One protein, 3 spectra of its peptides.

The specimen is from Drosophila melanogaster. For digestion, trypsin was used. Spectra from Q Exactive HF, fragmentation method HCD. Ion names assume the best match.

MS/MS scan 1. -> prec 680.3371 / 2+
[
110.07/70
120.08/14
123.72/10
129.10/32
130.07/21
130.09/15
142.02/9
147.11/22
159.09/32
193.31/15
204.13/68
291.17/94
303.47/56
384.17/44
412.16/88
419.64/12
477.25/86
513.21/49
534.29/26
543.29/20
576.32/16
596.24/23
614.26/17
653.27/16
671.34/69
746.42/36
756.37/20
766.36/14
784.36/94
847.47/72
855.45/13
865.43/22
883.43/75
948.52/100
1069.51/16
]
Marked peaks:
  147.11 y1 +K
  204.13 y2 +G
  291.17 y3 +S
  477.25 y4 +W
  576.32 y5 +V
  746.42 y7 +GL
  847.47 y8 +T
  948.52 y9 +T
  543.29 y10 2+ +H
  412.16 b3 +[-17.0265]-QYH
  513.21 b4 +T
  614.26 b5 +T
  784.36 b7 +GL
  883.43 b8 +V
  1069.51 b9 +W
  129.10 y1-H2O
  130.09 y1-NH3
  534.29 y10-H2O 2+
  596.24 b5-H2O
  653.27 b6-H2O
  766.36 b7-H2O
  865.43 b8-H2O
  384.17 a3
  756.37 a7
  671.34 precursor-H2O 2+
  110.07 imm(H)
  159.09 imm(W)
Possible identities: {"[-17.0265]-QYHTTGLVWSGK": 0.99}

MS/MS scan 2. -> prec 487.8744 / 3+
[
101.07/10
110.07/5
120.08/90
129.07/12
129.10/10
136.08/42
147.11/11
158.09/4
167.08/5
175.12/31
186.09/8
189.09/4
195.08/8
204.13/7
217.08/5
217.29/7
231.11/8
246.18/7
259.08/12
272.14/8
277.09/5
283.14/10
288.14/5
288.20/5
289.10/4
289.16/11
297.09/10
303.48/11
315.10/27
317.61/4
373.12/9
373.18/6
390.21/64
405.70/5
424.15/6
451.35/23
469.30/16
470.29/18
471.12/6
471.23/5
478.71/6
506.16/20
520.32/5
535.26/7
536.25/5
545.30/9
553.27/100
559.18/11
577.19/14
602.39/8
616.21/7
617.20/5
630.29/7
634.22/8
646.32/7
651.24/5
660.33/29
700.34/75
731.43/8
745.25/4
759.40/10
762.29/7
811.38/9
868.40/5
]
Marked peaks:
  175.12 y1 +R
  289.16 y2 +N
  390.21 y3 +T
  553.27 y4 +Y
  700.34 y5 +F
  536.25 y9 2+
  277.09 b2 +EM[+15.9949]
  506.16 b4 +ND
  577.19 b5 +A
  634.22 b6 +G
  158.09 y1-NH3
  272.14 y2-NH3
  373.18 y3-NH3
  535.26 y4-H2O
  811.38 y6-NH3
  405.70 y6-H2O 2+
  868.40 y7-NH3
  259.08 b2-H2O
  373.12 b3-H2O
  559.18 b5-H2O
  616.21 b6-H2O
  745.25 b7-NH3
  129.07 int. AG
  186.09 int. GQ
  101.07 imm(Q)
  120.08 imm(F)
  136.08 imm(Y)
Possible identities: {"EM[+15.9949]NDAGQFYTNR": 0.99}

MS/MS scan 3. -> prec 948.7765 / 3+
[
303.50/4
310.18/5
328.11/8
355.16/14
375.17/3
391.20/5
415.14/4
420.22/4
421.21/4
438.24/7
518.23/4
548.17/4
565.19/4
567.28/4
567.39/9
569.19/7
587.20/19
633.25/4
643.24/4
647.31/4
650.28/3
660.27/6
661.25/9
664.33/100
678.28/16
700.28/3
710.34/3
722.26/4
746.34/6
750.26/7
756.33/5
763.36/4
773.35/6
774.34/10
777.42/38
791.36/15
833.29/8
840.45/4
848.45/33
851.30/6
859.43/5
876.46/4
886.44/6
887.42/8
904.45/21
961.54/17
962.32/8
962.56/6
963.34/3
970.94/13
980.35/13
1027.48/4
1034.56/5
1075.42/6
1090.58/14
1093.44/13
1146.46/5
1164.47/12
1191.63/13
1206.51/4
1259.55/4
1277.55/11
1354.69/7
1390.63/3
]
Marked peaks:
  310.18 y2 +YK
  438.24 y3 +Q
  567.28 y4 +E
  664.33 y5 +P
  777.42 y6 +L
  848.45 y7 +A
  961.54 y8 +L
  1090.58 y9 +E
  1191.63 y10 +T
  1354.69 y11 +Y
  970.94 y17 2+
  1027.48 y18 2+ +L
  565.19 b5
  678.28 b6 +I
  791.36 b7 +L
  904.45 b8 +L
  420.22 y3-H2O
  421.21 y3-NH3
  647.31 y5-NH3
  548.17 b5-NH3
  660.27 b6-H2O
  661.25 b6-NH3
  773.35 b7-H2O
  774.34 b7-NH3
  840.45 b8-CH4SO
  886.44 b8-H2O
  887.42 b8-NH3
  650.28 a6
  763.36 a7
  876.46 a8
  328.11 int. PDD
  355.16 int. PEQ
  375.17 int. M[+15.9949]NI
  415.14 int. PDDS
  518.23 int. PEQY
  587.20 int. PDDSGD
Possible identities: {"SSEM[+15.9949]NILLPDDSGDYTELALPEQYK": 0.99}

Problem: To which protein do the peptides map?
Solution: Adenylyl cyclase-associated protein (capt, Q9VPX6).

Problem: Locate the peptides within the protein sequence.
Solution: EMNDAGQFYTNR (474-485), QYHTTGLVWSGK (517-528), SSEMNILLPDDSGDYTELALPEQYK (742-766).

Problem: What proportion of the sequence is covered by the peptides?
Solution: 6%, that is 49 of 783 residues.